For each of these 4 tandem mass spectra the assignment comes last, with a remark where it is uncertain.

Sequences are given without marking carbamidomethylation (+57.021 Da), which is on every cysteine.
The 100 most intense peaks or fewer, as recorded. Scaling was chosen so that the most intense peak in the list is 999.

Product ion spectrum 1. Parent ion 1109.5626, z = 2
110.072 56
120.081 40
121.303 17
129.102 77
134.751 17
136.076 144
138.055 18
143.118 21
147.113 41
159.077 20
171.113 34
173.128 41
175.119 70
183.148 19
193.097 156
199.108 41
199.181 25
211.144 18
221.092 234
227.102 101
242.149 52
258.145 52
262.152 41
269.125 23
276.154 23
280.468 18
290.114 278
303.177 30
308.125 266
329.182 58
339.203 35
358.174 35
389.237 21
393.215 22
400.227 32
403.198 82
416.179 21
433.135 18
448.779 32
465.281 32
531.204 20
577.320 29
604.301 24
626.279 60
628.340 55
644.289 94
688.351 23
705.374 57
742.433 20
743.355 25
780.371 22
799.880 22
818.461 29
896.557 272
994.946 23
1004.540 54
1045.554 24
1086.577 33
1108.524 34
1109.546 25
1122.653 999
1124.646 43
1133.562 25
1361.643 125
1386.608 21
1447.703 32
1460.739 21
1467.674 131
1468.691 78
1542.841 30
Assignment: IGASAEDIVNNEWLQSTIEK isolated at M+1
Confidence in the match: 0.90
Elemental formula: C96H153N25O35 | Calculated mass: 2216.0961 Da | Observed mass: 2217.111 Da (M+1 peak)
Assigned peaks: 129.10 y1-H2O, 143.12 a2, 147.11 y1, 171.11 b2, 242.15 b3, 258.15 y2-H2O, 276.15 y2, 329.18 b4, 389.24 y3, 577.32 y5, 626.28 b7-H2O, 644.29 b7, 688.35 y6-NH3, 705.37 y6, 818.46 y7, 1004.54 y8, 1460.74 y12

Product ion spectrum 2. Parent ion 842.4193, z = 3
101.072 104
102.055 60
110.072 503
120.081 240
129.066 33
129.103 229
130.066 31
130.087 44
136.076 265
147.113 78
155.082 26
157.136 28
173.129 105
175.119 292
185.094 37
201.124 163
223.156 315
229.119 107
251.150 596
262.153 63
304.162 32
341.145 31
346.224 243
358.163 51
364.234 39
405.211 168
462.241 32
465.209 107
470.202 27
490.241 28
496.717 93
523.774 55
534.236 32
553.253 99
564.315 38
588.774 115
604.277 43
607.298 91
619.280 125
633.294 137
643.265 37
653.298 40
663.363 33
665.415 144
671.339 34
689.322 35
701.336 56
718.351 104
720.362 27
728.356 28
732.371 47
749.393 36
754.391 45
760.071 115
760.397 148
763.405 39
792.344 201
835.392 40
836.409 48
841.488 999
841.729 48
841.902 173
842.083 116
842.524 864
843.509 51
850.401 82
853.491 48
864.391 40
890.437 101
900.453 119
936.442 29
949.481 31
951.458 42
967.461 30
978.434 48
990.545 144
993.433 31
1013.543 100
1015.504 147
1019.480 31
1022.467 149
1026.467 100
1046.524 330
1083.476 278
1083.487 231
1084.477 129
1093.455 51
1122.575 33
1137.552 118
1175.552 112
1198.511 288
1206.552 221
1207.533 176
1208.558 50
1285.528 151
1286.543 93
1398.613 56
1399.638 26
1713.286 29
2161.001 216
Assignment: HLLYSGTQLLLSN[Deamidated]GPHGQSDTER isolated at M+1
Confidence in the match: 0.90
Elemental formula: C108H170N32O38 | Calculated mass: 2523.2354 Da | Observed mass: 2524.236 Da (M+1 peak)
Assigned peaks: 101.07 immonium Q, 102.06 immonium E, 110.07 immonium H, 136.08 immonium Y, 155.08 int. GP, 173.13 int. LS-CO, 175.12 y1, 201.12 int. LS, 223.16 a2, 251.15 b2, 304.16 y2, 346.22 b3-H2O, 364.23 b3, 405.21 y3, 465.21 y8²⁺, 643.27 y12²⁺, 671.34 b6, 754.39 b7-H2O, 792.34 y7, 836.41 parent-NH3³⁺, 842.08 parent³⁺, 900.45 b8, 1013.54 b9, 1026.47 y9, 1083.49 y10, 1137.55 y21²⁺, 1175.55 b22²⁺, 1198.51 y11, 1285.53 y12, 1398.61 y13, 2161.00 y20

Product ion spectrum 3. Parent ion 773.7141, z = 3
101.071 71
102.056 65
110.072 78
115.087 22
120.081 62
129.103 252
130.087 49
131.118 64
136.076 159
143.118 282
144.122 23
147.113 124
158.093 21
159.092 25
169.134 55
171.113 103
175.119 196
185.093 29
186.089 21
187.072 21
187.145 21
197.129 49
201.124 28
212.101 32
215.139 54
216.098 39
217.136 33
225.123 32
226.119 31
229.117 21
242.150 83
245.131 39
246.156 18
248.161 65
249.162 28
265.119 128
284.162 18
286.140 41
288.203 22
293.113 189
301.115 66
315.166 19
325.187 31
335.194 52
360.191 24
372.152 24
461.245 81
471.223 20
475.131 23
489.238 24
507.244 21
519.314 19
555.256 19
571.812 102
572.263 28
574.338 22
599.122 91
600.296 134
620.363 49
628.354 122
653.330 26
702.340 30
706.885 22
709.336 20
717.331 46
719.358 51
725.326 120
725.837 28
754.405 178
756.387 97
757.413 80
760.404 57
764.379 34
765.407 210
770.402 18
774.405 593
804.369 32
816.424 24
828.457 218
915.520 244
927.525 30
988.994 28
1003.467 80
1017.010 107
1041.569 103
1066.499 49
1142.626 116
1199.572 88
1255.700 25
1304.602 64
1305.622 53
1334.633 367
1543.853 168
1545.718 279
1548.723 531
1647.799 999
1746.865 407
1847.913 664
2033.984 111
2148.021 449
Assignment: AVDGQTVVVDSCGDGSRPMIVR isolated at M+1
Confidence in the match: 0.90
Elemental formula: C94H160N30O34S2 | Calculated mass: 2317.1155 Da | Observed mass: 2318.120 Da (M+1 peak)
Assigned peaks: 101.07 immonium Q, 143.12 a2, 144.12 a2 M+1, 158.09 y1-NH3, 171.11 b2, 175.12 y1, 186.09 int. GQ, 201.12 int. TV, 217.14 int. MI-CO, 245.13 int. MI, 286.14 b3, 301.12 int. DGQ, 471.22 b5, 572.26 b6, 653.33 b7-H2O, 770.40 b8, 915.52 y8, 1017.01 y19²⁺, 1334.63 y12, 1548.72 y14, 1647.80 y15, 1746.87 y16, 1847.91 y17, 2148.02 y20

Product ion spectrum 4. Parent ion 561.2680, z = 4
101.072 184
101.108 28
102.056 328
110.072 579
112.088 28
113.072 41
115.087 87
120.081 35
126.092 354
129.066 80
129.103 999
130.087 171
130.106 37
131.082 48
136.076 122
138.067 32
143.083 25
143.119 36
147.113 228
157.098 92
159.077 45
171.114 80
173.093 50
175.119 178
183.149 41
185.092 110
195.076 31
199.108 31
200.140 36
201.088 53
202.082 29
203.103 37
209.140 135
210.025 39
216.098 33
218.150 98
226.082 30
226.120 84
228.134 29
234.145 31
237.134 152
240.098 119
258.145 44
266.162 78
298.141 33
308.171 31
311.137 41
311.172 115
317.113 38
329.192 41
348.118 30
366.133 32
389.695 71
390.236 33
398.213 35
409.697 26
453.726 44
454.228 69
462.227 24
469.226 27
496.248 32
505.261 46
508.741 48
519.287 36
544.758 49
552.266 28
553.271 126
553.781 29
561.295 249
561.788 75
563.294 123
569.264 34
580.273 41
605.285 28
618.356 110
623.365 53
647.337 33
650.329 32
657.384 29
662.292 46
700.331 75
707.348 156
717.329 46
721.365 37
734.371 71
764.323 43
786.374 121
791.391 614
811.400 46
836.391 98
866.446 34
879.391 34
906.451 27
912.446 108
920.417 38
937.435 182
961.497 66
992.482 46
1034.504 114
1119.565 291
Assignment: HKPAESQQQAAETEGSCNK[Methyl]K
Confidence in the match: 0.60
Other contenders: HKPAESQQQAAETE[Methyl]GSCNKK (confidence 0.10); something unlisted (confidence 0.30)
The site of the modification is ambiguous.
Observed mass: 2241.043 Da
Assigned peaks (top candidate): 101.07 immonium Q, 101.11 immonium K, 102.06 immonium E, 110.07 immonium H, 129.10 y1-H2O, 130.09 y1-NH3, 130.11 y1-H2O M+1, 147.11 y1, 266.16 b2, 298.14 int. PAE, 389.70 b7²⁺, 409.70 y7-H2O²⁺, 453.73 b8²⁺, 469.23 y8²⁺, 508.74 b9-H2O²⁺, 544.76 b10-NH3²⁺, 553.27 b10²⁺, 563.29 b5, 569.26 y10²⁺, 580.27 b11-NH3²⁺, 650.33 b6, 707.35 y6, 836.39 y7, 906.45 b8, 920.42 b17²⁺, 937.44 y8, 1034.50 b9

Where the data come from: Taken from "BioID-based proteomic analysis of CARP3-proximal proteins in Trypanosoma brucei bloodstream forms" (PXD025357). Species: Trypanosoma brucei. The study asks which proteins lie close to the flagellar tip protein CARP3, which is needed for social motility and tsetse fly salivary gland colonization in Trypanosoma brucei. enzyme=trypsin. MS/MS acquired on Q Exactive. Note that fragments of known charge are reported as if singly charged.